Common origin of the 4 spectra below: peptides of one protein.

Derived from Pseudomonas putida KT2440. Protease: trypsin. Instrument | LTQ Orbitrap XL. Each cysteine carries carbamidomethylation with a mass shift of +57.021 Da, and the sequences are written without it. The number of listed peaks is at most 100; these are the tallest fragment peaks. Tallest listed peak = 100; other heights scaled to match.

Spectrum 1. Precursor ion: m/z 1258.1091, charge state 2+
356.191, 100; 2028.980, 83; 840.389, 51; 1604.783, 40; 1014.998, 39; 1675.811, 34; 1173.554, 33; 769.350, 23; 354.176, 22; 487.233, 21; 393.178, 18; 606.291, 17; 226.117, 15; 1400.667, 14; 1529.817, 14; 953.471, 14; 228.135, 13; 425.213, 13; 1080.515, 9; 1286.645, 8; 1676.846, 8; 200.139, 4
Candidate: NLQMPQQAGFNLGYIAYNVMDK (prob. 99%)
Peak identities: 356.19 (b3), 2028.98 (y18), 840.39 (b7), 1604.78 (y14), 1015.00 (y18^2), 1675.81 (b15), 1173.55 (y10), 769.35 (y6), 354.18 (internal PQQ), 487.23 (b4), 393.18 (y3), 606.29 (y5), 226.12 (internal PQ), 1400.67 (y12), 953.47 (y8), 228.14 (b2), 425.21 (internal PQQA), 1080.52 (y19^2), 1286.65 (y11), 200.14 (a2)

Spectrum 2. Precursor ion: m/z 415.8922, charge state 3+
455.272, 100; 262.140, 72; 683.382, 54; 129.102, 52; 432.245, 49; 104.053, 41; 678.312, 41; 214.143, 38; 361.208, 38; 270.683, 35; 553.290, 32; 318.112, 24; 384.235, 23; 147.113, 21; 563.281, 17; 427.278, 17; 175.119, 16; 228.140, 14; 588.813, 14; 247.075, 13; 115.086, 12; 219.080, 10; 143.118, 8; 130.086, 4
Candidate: VRQALDMAVDK (prob. 99%)
Peak identities: 455.27 (b4), 262.14 (y2), 683.38 (b6), 129.10 (y1-H2O), 432.25 (y4), 104.05 (imm. M), 678.31 (y6), 361.21 (y3), 318.11 (internal DMA), 384.24 (b3), 147.11 (y1), 563.28 (y5), 427.28 (a4), 228.14 (b4^2), 247.08 (internal DM), 219.08 (internal DM-CO), 130.09 (y1-NH3)

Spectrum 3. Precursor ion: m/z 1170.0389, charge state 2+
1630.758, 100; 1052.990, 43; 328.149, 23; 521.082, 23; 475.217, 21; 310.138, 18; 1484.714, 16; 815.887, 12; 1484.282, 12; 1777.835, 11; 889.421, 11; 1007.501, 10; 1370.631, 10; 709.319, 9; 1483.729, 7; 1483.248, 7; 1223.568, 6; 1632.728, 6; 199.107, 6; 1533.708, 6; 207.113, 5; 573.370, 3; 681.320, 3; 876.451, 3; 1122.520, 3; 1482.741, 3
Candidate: AYPTEFPYFTDMGMDKNIAK (prob. 99%)
Peak identities: 1630.76 (y14), 1052.99 (y18^2), 328.15 (internal PTE), 475.22 (internal PTEF), 310.14 (internal PTE-H2O), 815.89 (y14^2), 1777.84 (y15), 889.42 (y15^2), 1007.50 (y9), 1370.63 (y12), 709.32 (b6), 1223.57 (y11), 199.11 (internal PT), 1533.71 (y13), 207.11 (a2), 573.37 (y5), 681.32 (a6), 876.45 (y8), 1122.52 (y10)

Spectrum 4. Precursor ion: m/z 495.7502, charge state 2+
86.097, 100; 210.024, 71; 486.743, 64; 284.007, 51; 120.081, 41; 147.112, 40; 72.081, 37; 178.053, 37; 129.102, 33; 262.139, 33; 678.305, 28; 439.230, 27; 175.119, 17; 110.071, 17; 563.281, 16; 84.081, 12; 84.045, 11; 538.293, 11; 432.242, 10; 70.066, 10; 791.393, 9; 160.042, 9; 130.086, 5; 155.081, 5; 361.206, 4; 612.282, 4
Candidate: QALDMAVDK (prob. 99%)
Peak identities: 86.10 (imm. L/I), 486.74 (parent-H2O^2), 147.11 (y1), 72.08 (imm. V), 129.10 (y1-H2O), 262.14 (y2), 678.31 (y6), 563.28 (y5), 84.08 (imm. K-NH3), 84.05 (imm. Q-NH3), 432.24 (y4), 791.39 (y7), 130.09 (y1-NH3), 361.21 (y3), 612.28 (b6-H2O)

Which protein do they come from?
Dipeptide ABC transporter-periplasmic binding protein (dppA-III, Q88PG5).

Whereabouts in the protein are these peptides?
AYPTEFPYFTDMGMDKNIAK (132-151), NLQMPQQAGFNLGYIAYNVMDK (279-300), VRQALDMAVDK (315-325), QALDMAVDK (317-325).

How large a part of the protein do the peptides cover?
Residue count: 53 covered of 541 total (10%).